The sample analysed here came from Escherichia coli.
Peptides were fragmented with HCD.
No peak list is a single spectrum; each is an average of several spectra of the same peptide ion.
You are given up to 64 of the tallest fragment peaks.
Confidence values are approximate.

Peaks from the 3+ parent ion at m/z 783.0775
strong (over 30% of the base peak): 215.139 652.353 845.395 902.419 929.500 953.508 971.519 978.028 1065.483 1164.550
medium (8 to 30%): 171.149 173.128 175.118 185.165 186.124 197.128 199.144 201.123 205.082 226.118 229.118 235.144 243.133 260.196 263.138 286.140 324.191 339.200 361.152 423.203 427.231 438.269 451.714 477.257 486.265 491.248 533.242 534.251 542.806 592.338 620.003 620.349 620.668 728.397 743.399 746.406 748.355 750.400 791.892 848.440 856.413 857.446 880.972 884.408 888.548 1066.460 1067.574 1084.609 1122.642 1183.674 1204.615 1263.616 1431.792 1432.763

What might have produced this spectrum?
- ELVEKFPQIVVYGPQETQDK 0.99

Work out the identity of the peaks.
- int. VV-CO, 171.149
- int. VV, 199.144
- int. VE-CO, 201.123
- a_2, 215.139
- int. PQ, 226.118
- int. VE, 229.118
- int. VY-CO, 235.144
- b_2, 243.133
- int. VY, 263.138
- b_3-H2O, 324.191
- int. PQI, 339.200
- y_7++, 423.203
- int. PQIV, 438.269
- y_8++, 451.714
- b_8-H2O++, 477.257
- b_8++, 486.265
- y_4, 491.248
- y_9++, 533.242
- b_9++, 542.806
- b_10++, 592.338
- b_6-H2O, 728.397
- b_13-NH3++, 743.399
- b_6, 746.406
- y_6, 748.355
- y_7, 845.395
- y_8-H2O, 884.408
- y_8, 902.419
- b_8-H2O, 953.508
- b_8, 971.519
- y_9, 1065.483
- b_9-NH3, 1067.574
- b_9, 1084.609
- y_10, 1164.550
- b_10, 1183.674
- y_11, 1263.616

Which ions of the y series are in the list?
y4, y6, y7, y8, y9, y10 and y11.